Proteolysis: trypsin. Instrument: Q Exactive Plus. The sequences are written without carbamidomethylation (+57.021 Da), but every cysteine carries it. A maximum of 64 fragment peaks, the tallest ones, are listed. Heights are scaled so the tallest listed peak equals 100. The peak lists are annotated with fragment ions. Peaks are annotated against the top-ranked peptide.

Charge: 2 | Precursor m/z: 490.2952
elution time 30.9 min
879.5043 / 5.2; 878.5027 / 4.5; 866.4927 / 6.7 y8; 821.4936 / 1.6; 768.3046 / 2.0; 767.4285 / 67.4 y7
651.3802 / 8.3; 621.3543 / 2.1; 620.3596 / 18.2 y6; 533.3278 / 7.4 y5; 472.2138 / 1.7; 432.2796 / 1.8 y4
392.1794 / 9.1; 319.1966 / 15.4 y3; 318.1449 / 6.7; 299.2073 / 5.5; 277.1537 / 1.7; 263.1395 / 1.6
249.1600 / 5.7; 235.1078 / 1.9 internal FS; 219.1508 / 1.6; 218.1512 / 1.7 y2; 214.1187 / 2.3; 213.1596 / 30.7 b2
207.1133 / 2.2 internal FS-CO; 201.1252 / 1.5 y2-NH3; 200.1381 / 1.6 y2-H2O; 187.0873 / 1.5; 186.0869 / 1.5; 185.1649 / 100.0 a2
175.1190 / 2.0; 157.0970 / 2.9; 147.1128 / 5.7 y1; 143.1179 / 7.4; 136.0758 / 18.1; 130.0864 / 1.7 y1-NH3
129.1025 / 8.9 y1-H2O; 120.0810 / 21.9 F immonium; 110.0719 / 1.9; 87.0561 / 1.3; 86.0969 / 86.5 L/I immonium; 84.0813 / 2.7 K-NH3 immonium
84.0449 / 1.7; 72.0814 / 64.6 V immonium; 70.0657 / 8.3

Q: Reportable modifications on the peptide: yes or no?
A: None to report.

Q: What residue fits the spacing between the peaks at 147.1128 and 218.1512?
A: The peaks are 71.0384 apart, matching alanine (A) with residue mass 71.0371.

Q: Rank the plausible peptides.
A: LVFSTITAK
Match confidence: 0.99

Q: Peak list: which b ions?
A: b2.